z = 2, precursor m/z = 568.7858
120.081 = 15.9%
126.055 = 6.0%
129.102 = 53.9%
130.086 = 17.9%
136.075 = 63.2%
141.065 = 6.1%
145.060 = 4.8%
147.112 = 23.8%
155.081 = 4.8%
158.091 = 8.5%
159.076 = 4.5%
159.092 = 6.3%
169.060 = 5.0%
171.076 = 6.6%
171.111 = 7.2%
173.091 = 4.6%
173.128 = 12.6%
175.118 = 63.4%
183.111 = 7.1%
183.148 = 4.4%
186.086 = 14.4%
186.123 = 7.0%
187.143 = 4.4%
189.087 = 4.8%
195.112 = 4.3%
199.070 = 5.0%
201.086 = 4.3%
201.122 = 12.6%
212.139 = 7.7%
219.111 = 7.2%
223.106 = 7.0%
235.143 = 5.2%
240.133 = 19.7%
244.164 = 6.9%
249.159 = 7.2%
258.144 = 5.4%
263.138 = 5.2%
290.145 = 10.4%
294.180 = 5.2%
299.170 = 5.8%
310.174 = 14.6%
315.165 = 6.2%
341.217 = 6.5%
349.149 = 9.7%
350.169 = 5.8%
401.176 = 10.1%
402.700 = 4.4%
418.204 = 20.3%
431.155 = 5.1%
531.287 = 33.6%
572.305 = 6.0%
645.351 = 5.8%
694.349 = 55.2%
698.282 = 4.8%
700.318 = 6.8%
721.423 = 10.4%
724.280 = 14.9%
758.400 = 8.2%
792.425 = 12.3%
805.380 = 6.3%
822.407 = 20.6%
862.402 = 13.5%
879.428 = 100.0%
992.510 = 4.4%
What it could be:
* GSIGQYIQDR: 0.99
Mods: none; Chemical formula: C48H77N15O17; Calculated monoisotopic mass: 1135.5622 Da; Intensity explained: 60%; Protein match: Ubiquitin carboxyl-terminal hydrolase CYLD (Cyld, Q80TQ2); Position in protein: 44-53; Neutral mass: 1135.557 Da
Peak assignments: y7 (879.428), y1 (175.118), immonium Y (136.075), y5 (694.349), y4 (531.287), y6 (822.407), y3 (418.204), b3-H2O (240.133), internal GQ (186.086), y7-NH3 (862.402), internal SI (201.122), internal SI-CO (173.128), y2 (290.145), y3-NH3 (401.176), internal GQY (349.149), y1-NH3 (158.091), internal IG (171.111), internal SI-H2O (183.111), y6-NH3 (805.380), b4 (315.165), internal IGQ (299.170), b3 (258.144), b2 (145.060), y8 (992.510), y6-H2O(2+) (402.700)

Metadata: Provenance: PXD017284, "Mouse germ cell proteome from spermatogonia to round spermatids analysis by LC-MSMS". The sample was obtained from Mus musculus. The sample: material: male germ cells; fraction: fraction 2. Protease: trypsin. MS/MS on Q Exactive HF, fragmentation by HCD.